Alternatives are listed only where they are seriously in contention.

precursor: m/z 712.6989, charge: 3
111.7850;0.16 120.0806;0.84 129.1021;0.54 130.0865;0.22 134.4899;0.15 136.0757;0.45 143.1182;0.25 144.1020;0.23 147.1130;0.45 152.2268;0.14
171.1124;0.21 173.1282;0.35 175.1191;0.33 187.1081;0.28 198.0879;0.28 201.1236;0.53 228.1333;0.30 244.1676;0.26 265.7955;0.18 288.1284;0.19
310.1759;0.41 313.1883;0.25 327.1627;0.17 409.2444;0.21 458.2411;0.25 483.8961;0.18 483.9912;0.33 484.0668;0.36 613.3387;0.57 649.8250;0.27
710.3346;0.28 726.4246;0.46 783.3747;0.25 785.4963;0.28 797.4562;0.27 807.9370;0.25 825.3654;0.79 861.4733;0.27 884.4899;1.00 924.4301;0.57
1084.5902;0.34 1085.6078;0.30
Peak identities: y8 at 884.4899, immonium F at 120.0806, b7 at 825.3654, y5 at 613.3387, b8 at 924.4301, y1-H2O at 129.1021, int. SL at 201.1236, y6 at 726.4246, y1 at 147.1130, immonium Y at 136.0757, y2 at 310.1759, int. SL-CO at 173.1282, y10 at 1084.5902, int. VQ at 228.1333, b6 at 710.3346, y7 at 797.4562, int. LG-CO at 143.1182, y1-NH3 at 130.0865, int. LG at 171.1124, y3 at 409.2444
Ranking:
1. LC[+58.0055]HNALDVQSLSALGFVYK (0.99)
Elemental formula: C96H150N24O29S; Calculated monoisotopic mass: 2135.0721 Da; Cleavages seen: 11 of 18; Protein match: Interferon-induced protein with tetratricopeptide repeats 5 (IFIT5, Q13325); Protein's organism: Homo sapiens; Neutral mass: 2135.075 Da; Order not shown by the fragments: L1-L6, S10-L11, G15-F16

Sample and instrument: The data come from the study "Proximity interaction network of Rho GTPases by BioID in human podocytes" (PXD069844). Taxonomy: Homo sapiens. Recorded for this sample: material: immortalized podocytes, streptavidin pulldown; treatment: BioID bait Rac1; genotype: nucleotide-free mutant. Digestion was done with trypsin. MS/MS acquired on Orbitrap Fusion.